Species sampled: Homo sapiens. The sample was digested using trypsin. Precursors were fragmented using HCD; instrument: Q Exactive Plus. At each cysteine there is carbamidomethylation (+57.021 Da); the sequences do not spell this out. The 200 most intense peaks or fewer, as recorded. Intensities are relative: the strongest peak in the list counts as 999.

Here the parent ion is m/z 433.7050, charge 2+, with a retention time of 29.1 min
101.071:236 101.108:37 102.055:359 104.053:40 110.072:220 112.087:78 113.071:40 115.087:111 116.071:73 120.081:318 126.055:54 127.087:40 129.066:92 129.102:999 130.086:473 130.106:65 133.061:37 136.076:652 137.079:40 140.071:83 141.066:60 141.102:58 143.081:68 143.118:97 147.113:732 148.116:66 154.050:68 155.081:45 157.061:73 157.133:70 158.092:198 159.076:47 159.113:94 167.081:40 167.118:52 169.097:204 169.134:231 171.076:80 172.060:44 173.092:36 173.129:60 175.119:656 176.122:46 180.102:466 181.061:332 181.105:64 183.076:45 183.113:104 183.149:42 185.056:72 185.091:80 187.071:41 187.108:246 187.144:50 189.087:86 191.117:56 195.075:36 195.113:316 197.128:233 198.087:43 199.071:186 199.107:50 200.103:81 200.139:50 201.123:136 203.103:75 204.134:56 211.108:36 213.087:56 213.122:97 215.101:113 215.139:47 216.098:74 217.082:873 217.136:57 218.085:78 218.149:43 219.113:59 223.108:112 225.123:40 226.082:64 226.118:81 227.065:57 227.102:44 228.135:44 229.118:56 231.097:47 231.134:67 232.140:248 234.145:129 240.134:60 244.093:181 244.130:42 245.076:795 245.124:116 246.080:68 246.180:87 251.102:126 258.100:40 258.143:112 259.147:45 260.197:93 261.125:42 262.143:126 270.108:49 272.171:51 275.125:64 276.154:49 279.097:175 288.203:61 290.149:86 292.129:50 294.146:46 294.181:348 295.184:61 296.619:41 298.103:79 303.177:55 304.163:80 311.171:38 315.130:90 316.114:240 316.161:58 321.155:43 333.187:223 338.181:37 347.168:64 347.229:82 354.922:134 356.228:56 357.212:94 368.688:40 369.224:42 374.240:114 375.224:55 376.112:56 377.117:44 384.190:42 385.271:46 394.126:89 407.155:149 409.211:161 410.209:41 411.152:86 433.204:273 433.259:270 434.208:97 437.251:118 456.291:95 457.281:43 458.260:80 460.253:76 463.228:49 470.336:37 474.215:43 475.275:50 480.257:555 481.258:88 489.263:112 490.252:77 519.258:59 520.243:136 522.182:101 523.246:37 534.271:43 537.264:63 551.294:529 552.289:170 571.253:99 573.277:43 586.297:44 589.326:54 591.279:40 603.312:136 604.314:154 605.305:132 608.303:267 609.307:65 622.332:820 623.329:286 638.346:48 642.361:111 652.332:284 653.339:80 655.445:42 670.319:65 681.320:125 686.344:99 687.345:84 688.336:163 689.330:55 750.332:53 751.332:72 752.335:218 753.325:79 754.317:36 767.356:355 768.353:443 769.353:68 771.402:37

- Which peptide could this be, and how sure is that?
  DEAAFASR, probability 0.95

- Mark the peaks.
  {"102.055": "imm(E)", "112.087": "imm(R-NH3)", "120.081": "imm(F)", "158.092": "y1-NH3", "175.119": "y1", "176.122": "y1+i", "217.082": "a2", "218.085": "a2+i", "227.065": "b2-H2O", "245.076": "b2", "245.124": "y2-NH3", "246.080": "b2+i", "290.149": "internal-AAF", "298.103": "b3-H2O", "316.114": "b3", "316.161": "y3-NH3", "333.187": "y3", "463.228": "y4-NH3", "480.257": "y4", "481.258": "y4+i", "534.271": "y5-NH3", "551.294": "y5", "604.314": "y6-H2O", "605.305": "y6-NH3", "622.332": "y6"}
Probable second peptide in the scan: VDYDQVK, charge 2, m/z 433.72; its peaks: y1 147.113, b2 215.101, y2 246.180, y3 374.240, y4 489.263, y5 652.332, y6 767.356